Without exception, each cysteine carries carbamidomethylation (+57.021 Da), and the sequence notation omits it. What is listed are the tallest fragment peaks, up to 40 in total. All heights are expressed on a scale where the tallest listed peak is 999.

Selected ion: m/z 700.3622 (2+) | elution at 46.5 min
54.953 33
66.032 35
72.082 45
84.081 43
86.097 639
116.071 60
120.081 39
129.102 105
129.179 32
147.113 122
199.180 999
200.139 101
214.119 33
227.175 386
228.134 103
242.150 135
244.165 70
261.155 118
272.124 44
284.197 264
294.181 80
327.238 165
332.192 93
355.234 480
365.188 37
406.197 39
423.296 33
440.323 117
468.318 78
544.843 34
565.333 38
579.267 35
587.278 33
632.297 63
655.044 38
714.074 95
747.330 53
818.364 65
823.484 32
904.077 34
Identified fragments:
ion	m/z
y1	147.113
y2	261.155
y3	332.192
y6	632.297
y7	747.330
y8	818.364
y12++	587.278
b2	227.175
b3	284.197
b4	355.234
b5	468.318
y1-H2O	129.102
b6-NH3	565.333
a2	199.180
a4	327.238
a5	440.323
int. IN-CO	200.139
int. IN	228.134
int. IGA	242.150
Imm-K-NH3	84.081
Imm-L/I	86.097
Rank 1: LIGAINADNGEANK
Probability correct: 99%
Competing matches: none
PTMs: none
Formula: C58H98N18O22
Monoisotopic mass: 1398.7103 Da
Mass error: -0.3 ppm
Backbone bonds with an ion: 10 of 13
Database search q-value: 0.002
Source protein: Aconitate hydratase, mitochondrial (CNAG_01137, J9VL89)
Taxon: Cryptococcus neoformans
Neutral mass: 1398.710 Da
Specificity: one end was not made by the enzyme
Stretches of unproven order: N9-E11

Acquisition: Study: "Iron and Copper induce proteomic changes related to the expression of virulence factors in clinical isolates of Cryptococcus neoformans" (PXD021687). This sample is of Cryptococcus neoformans VNI origin. The study asks how combined iron and copper exposure changes the cytoplasmic proteome of two clinical isolates of Cryptococcus neoformans var. grubii VNI with high and low pathogenicity. Each isolate was grown in minimal medium with or without 50 µM iron plus 500 µM copper, in four biological replicates, and the conditions were compared by label-free quantitative proteomics. Proteins were subjected to digestion with trypsin. MS instrument: Q Exactive HF.